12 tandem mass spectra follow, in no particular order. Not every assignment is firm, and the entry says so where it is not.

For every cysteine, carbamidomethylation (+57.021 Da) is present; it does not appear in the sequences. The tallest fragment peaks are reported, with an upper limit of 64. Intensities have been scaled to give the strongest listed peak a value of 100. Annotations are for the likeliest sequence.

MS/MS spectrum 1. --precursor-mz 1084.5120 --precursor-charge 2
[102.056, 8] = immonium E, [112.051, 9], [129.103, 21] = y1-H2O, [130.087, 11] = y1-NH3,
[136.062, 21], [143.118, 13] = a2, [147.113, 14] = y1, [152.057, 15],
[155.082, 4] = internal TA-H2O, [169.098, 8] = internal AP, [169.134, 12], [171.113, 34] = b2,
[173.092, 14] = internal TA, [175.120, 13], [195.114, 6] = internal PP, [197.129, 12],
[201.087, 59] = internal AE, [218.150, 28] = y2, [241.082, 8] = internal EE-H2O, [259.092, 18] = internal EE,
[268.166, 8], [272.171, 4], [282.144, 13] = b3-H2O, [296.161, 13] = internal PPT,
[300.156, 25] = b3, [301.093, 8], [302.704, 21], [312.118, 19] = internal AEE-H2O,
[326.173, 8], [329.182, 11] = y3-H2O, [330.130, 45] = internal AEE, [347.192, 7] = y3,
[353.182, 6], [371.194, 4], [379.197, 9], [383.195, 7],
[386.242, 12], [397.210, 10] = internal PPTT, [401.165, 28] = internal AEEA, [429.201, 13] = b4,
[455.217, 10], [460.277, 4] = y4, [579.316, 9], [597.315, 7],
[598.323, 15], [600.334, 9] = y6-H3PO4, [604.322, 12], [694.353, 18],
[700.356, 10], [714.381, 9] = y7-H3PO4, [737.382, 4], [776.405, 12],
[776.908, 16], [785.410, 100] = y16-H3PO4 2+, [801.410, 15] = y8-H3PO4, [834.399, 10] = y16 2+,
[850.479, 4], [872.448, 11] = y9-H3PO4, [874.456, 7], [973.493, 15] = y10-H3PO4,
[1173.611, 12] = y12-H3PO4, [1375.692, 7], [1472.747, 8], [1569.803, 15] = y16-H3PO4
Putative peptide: VAEEAPPTTSLTASNAS[Phospho]LEAK isolated at M+1
Confidence: fairly high
Taxon: Neurospora crassa

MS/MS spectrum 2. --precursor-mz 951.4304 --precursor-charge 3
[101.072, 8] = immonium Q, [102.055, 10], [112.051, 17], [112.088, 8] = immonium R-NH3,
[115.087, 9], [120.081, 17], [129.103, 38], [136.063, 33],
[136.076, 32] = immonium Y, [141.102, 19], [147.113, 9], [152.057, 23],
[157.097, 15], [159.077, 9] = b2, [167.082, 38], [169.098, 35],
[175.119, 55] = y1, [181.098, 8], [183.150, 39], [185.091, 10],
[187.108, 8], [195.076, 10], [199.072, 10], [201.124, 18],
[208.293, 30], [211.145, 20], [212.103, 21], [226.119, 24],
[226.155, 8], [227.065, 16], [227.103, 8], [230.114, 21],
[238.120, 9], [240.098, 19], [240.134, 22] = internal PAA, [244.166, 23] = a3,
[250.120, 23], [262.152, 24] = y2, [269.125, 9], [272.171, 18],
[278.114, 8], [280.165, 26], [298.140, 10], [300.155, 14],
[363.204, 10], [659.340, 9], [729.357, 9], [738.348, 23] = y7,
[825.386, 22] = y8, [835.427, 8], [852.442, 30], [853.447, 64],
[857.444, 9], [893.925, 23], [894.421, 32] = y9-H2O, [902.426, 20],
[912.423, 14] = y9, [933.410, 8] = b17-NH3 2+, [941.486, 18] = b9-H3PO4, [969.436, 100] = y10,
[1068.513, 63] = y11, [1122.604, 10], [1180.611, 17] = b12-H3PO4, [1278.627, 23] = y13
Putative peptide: SAIS[Phospho]PRPSYPAAQS[Phospho]PIVGSSGYAANSR isolated at M+1
Confidence: medium
Alternative assignments: SAISPRPS[Phospho]YPAAQS[Phospho]PIVGSSGYAANSR isolated at M+1 (very low)
Taxon: Neurospora crassa

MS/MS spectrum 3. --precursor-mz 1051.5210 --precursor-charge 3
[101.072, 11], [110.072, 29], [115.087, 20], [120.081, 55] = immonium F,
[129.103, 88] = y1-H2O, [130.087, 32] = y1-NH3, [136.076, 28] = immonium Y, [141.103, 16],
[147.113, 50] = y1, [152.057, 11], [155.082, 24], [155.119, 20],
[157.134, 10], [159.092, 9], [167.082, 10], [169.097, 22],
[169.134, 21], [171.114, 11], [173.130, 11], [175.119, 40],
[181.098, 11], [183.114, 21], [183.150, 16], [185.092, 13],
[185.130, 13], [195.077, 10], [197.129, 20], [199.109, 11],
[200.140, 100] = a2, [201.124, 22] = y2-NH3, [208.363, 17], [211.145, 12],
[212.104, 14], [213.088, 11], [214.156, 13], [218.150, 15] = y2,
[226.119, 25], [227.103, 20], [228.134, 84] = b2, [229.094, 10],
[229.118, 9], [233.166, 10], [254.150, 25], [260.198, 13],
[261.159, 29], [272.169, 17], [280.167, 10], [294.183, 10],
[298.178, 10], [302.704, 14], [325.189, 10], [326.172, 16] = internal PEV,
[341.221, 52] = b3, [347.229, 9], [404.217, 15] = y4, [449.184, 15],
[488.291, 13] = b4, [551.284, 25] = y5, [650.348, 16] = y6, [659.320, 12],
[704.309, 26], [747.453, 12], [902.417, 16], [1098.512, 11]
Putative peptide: NILFVINNPEVYKSPNSNT[Phospho]YIVFGEAK isolated at M+2
Confidence: low
Alternative assignments: NILFVINNPEVYKS[Phospho]PNSNTYIVFGEAK isolated at M+2 (very low); NILFVINNPEVYKSPNS[Phospho]NTYIVFGEAK isolated at M+2 (very low)
Taxon: Neurospora crassa

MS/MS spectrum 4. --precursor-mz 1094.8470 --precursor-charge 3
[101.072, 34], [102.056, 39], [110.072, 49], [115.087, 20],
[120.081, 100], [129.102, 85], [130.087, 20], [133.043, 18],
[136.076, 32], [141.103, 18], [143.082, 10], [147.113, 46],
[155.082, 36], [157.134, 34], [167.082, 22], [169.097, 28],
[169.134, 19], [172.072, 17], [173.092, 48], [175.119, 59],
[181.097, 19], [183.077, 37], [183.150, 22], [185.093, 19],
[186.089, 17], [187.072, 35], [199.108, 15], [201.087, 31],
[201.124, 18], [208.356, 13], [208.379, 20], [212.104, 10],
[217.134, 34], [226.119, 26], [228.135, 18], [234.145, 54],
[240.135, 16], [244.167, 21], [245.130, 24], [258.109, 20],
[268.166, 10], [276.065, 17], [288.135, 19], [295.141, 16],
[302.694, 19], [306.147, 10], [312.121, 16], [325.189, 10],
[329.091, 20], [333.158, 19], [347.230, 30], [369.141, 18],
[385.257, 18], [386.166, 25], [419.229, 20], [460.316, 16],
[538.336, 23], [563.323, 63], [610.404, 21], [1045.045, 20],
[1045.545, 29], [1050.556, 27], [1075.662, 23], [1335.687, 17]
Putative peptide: no reliable match

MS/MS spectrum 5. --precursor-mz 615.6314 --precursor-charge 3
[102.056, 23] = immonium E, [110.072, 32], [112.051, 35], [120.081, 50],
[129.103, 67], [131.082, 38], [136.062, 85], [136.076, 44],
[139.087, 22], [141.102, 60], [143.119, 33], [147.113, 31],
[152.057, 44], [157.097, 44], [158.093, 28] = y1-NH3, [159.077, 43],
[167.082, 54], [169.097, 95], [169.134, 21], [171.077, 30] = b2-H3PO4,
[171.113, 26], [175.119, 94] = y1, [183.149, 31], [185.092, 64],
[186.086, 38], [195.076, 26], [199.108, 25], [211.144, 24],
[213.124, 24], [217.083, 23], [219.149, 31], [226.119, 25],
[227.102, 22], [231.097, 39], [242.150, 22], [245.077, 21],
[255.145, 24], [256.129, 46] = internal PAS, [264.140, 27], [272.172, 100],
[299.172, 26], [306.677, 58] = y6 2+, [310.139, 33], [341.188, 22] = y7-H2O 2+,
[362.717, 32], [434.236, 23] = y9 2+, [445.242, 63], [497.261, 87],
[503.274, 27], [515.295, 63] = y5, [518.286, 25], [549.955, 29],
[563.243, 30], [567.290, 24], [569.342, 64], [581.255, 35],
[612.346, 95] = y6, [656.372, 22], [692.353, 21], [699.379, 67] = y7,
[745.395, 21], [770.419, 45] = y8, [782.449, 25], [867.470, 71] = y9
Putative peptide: ST[Phospho]PETTPLAPASPPATAR
Confidence: low
Alternative assignments: STPETT[Phospho]PLAPASPPATAR (very low); S[Phospho]TPETTPLAPASPPATAR (very low); STPET[Phospho]TPLAPASPPATAR (very low)
Taxon: Neurospora crassa

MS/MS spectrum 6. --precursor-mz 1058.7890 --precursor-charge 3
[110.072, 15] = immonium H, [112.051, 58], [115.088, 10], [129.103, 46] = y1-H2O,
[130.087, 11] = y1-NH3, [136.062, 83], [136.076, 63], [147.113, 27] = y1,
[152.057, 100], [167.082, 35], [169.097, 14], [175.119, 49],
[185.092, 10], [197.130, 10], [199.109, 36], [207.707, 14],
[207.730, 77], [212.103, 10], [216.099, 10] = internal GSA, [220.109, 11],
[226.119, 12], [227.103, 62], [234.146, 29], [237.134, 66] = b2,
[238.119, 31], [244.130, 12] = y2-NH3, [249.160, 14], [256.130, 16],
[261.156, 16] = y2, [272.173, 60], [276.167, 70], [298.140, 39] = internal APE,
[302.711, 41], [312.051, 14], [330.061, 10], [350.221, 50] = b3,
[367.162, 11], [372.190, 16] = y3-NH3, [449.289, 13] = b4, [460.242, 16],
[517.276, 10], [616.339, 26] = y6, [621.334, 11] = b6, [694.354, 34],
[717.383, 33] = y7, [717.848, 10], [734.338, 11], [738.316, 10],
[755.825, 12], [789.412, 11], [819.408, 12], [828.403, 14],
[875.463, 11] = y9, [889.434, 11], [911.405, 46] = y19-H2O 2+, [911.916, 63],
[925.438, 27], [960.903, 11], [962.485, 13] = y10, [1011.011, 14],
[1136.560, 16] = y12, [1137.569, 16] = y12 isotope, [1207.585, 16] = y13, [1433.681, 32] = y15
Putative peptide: VHLVGDS[Phospho]NSNSGSAS[Phospho]PAPEASSSSATGGIQNK isolated at M+1
Confidence: very low
Alternative assignments: VHLVGDSNS[Phospho]NSGSAS[Phospho]PAPEASSSSATGGIQNK isolated at M+1 (very low); VHLVGDSNSNS[Phospho]GSAS[Phospho]PAPEASSSSATGGIQNK isolated at M+1 (very low); VHLVGDSNSNSGS[Phospho]AS[Phospho]PAPEASSSSATGGIQNK isolated at M+1 (very low)

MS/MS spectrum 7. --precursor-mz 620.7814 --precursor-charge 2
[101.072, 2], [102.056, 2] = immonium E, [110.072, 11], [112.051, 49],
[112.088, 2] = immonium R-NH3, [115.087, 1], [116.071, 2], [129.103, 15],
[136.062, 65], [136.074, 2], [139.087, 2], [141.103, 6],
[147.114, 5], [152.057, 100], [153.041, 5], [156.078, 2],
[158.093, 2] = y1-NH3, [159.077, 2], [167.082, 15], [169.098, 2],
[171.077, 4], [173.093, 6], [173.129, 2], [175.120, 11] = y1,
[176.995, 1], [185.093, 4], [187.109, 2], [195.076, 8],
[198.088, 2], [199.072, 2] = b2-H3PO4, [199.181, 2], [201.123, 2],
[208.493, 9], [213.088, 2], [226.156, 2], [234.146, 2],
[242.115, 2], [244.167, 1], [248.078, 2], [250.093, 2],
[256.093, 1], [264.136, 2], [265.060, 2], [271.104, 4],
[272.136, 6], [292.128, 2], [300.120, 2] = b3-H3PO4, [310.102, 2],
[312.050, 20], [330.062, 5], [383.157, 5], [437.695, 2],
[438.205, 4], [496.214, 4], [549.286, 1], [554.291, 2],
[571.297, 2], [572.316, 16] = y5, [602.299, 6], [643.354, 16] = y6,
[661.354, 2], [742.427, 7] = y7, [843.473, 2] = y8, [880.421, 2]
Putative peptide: S[Phospho]ETTVAPVNSR
Confidence: medium
Alternative assignments: SET[Phospho]TVAPVNSR (very low)
Taxon: Neurospora crassa

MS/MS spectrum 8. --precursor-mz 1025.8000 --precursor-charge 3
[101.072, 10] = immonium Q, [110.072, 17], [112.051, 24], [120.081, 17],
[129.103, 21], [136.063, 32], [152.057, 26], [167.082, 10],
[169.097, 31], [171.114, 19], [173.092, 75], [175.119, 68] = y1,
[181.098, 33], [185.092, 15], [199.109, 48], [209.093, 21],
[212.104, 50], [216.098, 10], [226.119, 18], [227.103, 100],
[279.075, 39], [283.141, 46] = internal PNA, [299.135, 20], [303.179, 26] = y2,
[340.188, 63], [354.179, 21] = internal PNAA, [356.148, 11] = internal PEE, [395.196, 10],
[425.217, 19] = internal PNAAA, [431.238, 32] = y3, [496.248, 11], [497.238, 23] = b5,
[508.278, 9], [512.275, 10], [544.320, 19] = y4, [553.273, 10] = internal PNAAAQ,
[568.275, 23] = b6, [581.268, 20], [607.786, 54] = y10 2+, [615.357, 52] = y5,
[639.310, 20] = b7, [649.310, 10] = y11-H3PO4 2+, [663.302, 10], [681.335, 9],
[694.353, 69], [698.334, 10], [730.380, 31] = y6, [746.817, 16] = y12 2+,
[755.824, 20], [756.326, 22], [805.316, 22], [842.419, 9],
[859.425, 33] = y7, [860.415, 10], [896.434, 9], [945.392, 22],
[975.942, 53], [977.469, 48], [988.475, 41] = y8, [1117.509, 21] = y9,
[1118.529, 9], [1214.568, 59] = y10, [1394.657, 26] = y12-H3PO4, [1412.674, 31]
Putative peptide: VDPNAAAQQAVSQTAEPT[Phospho]PEEEDALQQR isolated at M+2
Confidence: medium
Alternative assignments: VDPNAAAQQAVS[Phospho]QTAEPTPEEEDALQQR isolated at M+2 (very low); VDPNAAAQQAVSQT[Phospho]AEPTPEEEDALQQR isolated at M+2 (very low)
Taxon: Neurospora crassa

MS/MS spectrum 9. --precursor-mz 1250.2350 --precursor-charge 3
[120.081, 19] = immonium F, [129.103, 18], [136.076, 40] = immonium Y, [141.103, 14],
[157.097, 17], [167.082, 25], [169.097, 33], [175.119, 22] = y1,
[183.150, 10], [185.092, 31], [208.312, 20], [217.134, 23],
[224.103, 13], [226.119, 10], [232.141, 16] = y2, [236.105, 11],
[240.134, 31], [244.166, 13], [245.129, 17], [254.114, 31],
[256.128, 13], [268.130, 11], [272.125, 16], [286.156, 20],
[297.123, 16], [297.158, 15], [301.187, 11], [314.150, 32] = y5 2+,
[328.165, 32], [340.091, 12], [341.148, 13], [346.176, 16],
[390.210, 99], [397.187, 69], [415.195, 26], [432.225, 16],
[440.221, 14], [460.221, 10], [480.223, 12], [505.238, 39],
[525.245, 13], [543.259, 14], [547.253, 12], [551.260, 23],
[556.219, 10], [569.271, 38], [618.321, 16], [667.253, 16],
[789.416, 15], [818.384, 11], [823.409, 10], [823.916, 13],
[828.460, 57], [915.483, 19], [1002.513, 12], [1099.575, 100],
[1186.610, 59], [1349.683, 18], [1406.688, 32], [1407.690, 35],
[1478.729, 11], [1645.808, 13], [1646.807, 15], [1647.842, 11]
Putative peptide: YGQTGGDMGFLLGISNTDKSIRVYDAHS[Phospho]GTFM[Oxidation]GR isolated at M+1
Confidence: very low
Alternative assignments: YGQT[Phospho]GGDMGFLLGISNTDKSIRVYDAHSGTFM[Oxidation]GR isolated at M+1 (very low); YGQTGGDMGFLLGISNTDKSIRVY[Phospho]DAHSGTFM[Oxidation]GR isolated at M+1 (very low)

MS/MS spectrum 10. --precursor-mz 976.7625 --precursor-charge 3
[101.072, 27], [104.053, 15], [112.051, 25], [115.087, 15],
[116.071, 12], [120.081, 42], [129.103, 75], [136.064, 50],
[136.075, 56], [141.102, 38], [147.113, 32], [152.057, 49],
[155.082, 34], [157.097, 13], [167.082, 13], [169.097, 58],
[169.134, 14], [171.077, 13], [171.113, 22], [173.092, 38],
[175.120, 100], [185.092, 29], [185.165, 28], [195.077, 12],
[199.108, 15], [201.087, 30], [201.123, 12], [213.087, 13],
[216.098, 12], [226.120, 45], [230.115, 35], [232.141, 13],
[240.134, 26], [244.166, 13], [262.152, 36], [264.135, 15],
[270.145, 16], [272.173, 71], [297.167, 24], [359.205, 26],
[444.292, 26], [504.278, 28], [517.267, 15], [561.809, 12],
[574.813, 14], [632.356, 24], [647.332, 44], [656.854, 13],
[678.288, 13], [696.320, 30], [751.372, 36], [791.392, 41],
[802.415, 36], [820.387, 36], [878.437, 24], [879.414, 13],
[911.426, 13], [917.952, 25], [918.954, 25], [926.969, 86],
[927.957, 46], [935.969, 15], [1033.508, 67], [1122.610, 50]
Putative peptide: no peptide assigned

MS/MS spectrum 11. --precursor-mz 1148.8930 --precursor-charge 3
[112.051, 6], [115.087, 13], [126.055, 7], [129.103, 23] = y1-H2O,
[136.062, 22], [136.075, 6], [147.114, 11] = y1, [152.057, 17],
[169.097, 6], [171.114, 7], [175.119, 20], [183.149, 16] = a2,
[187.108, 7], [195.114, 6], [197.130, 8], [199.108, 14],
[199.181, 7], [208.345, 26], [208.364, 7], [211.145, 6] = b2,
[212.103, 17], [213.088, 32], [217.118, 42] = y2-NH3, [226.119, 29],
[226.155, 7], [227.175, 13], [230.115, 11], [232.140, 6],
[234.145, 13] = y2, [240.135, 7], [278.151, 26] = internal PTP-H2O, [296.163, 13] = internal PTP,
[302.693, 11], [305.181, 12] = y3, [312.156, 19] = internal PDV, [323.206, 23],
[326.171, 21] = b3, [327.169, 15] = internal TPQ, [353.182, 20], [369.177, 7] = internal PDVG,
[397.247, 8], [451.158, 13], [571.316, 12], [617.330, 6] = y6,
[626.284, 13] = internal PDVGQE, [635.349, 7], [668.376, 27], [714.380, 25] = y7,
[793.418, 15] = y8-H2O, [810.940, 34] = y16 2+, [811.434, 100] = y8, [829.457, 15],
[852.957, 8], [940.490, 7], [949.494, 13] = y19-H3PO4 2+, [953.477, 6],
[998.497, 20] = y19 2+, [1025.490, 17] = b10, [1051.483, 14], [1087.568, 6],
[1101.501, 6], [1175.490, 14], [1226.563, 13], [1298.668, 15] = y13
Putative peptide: LPDVGQETNAPTPQPPT[Phospho]PPKPTTTSPPPSQASK isolated at M+1
Confidence: fairly high
Taxon: Neurospora crassa

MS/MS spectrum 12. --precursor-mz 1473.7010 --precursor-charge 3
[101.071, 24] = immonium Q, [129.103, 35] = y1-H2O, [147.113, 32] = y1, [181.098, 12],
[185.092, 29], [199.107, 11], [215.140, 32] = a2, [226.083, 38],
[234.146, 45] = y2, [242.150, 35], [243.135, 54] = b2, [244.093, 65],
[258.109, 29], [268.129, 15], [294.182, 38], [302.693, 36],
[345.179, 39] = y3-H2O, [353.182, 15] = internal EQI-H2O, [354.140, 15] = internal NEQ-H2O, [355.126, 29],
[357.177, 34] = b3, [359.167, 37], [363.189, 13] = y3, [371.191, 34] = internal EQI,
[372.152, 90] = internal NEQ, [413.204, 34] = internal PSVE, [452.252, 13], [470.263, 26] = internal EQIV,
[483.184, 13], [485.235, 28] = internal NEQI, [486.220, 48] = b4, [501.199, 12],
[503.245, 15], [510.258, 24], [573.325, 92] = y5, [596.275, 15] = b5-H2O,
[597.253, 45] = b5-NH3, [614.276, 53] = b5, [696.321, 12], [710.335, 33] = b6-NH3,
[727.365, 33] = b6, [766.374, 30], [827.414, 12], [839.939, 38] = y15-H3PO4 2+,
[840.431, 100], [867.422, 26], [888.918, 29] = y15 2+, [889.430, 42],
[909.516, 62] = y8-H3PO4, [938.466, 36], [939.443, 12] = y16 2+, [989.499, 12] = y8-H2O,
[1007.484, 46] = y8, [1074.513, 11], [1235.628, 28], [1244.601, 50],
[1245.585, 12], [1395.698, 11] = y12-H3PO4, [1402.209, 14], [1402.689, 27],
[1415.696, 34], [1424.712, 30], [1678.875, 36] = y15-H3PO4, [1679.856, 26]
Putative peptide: LENEQIVESALDEDGTSPTVTAIQTPSVEVEEPRT[Phospho]PIESK isolated at M+1
Confidence: medium
Alternative assignments: LENEQIVESALDEDGTSPTVTAIQ[Deamidated]TPSVEVEEPRT[Phospho]PIESK (very low)
Taxon: Neurospora crassa

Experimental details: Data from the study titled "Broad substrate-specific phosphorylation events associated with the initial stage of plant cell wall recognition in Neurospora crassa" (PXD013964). Derived from Neurospora crassa. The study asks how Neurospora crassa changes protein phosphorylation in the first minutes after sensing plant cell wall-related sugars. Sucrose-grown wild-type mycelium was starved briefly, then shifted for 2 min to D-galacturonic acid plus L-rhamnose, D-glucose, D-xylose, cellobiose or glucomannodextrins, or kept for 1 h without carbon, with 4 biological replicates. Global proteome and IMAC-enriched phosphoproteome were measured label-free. Cleavage enzyme: trypsin. Mass spectrometer used: Q Exactive.